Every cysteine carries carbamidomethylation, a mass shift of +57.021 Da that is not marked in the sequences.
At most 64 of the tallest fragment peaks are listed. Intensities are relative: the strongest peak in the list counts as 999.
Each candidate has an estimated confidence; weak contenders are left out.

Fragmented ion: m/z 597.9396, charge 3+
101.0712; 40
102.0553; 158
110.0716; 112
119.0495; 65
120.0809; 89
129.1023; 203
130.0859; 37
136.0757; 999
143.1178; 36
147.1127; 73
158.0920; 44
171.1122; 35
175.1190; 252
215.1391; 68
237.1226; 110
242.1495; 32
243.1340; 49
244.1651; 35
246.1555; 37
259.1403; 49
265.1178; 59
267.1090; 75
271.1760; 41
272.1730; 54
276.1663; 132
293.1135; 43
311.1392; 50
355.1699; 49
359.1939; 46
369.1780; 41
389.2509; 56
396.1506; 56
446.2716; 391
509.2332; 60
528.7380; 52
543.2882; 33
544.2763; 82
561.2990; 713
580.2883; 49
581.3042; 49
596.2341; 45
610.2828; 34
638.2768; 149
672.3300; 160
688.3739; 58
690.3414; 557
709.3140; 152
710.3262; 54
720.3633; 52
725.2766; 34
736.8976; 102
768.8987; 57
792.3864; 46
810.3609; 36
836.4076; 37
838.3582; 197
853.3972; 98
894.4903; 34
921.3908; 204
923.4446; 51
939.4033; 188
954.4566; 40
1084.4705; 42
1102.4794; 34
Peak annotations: {"175.1190": "y_1", "276.1663": "y_2", "389.2509": "y_3", "446.2716": "y_4", "561.2990": "y_5", "690.3414": "y_6", "853.3972": "y_7", "954.4566": "y_8", "243.1340": "b_2", "509.2332": "b_4", "638.2768": "b_5", "709.3140": "b_6", "838.3582": "b_7", "939.4033": "b_8", "158.0920": "y_1-NH3", "259.1403": "y_2-NH3", "543.2882": "y_5-H2O", "544.2763": "y_5-NH3", "672.3300": "y_6-H2O", "921.3908": "b_8-H2O", "215.1391": "a_2", "610.2828": "a_5", "810.3609": "a_7", "143.1178": "int(GL-CO)", "171.1122": "int(GL)", "237.1226": "int(TY-CO)", "265.1178": "int(TY)", "267.1090": "int(EH)", "293.1135": "int(YE)", "396.1506": "int(EEH)", "102.0553": "imm E", "110.0716": "imm H", "136.0757": "imm Y"}
Candidate: LEEHEAETYEN(+0.98)GLTR (secure)
PTMs: deamidation on N11 | Mass error: +0.6 ppm | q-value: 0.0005 | Species: Mus musculus | Stretches of unproven order: L1-E2, E3-H4

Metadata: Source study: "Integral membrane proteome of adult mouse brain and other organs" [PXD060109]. Sample organism: Mus musculus. Conditions of this sample: genotype: wild type; material: kidney; extract: integral membrane fraction (carbonate-extracted); time: adult. Peptides were generated by digestion with trypsin.